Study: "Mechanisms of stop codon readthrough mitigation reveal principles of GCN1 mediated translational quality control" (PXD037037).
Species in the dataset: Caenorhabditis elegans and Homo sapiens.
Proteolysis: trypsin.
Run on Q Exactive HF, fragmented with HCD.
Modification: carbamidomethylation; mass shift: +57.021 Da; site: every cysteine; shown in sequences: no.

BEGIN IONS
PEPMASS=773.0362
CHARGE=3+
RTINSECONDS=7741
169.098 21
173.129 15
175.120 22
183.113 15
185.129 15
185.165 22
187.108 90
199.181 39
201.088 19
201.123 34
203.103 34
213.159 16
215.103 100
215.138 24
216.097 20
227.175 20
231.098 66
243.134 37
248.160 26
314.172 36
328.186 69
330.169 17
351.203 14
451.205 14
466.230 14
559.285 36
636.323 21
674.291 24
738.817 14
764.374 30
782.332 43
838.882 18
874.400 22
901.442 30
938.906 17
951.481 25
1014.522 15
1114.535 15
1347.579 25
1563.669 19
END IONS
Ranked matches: no reliable match